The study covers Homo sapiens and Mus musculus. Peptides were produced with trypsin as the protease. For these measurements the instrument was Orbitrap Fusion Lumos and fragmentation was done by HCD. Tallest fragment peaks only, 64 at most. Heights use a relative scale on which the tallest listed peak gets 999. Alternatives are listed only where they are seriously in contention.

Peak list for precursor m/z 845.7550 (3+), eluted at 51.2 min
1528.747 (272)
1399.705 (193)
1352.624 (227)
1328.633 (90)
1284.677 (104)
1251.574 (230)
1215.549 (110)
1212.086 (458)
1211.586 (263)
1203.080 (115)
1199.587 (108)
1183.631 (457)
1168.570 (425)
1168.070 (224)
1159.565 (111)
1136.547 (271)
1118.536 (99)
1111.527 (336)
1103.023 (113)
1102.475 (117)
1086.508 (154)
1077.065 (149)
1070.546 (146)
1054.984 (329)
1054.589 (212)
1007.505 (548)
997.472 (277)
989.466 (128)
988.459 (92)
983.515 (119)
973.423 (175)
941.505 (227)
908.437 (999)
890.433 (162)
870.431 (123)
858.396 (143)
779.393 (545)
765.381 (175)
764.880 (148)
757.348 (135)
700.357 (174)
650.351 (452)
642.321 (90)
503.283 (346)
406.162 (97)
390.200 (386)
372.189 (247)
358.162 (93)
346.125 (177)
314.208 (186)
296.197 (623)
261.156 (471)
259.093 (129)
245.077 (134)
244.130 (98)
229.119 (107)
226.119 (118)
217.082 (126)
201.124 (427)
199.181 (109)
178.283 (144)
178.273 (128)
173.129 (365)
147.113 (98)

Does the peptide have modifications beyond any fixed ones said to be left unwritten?
No, none to report.

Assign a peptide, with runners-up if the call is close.
LSLLDQRDLETDEVEEFLENK
How sure: 99%

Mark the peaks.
{"y7": 908.437, "b3-H2O": 296.197, "y8": 1007.505, "y6": 779.393, "y2": 261.156, "y20++ isotope": 1212.086, "b10": 1183.631, "y5": 650.351, "b2": 201.124, "y19++ isotope": 1168.570, "y3": 390.200, "a2": 173.129, "y4": 503.283, "y18++": 1111.527, "y17++": 1054.984, "y16++": 997.472, "b13": 1528.747, "y9": 1136.547, "y20++": 1211.586, "y3-H2O": 372.189, "y10": 1251.574, "b8": 941.505, "y11": 1352.624, "y19++": 1168.070, "b9": 1054.589, "b12": 1399.705, "b3": 314.208, "int. ETD": 346.125, "b13++ isotope": 765.381, "b12++": 700.357, "y7-H2O": 890.433, "b13++": 764.880, "int. DE": 245.077, "int. EE": 259.093, "int. TD": 217.082, "y20-NH3++": 1203.080, "y18-NH3++": 1103.023, "y19-NH3++": 1159.565, "int. LD": 229.119, "b11": 1284.677, "y9-H2O": 1118.536, "y2-NH3": 244.130, "y1": 147.113, "int. EEF": 406.162, "int. DLE": 358.162, "y16-H2O++": 988.459}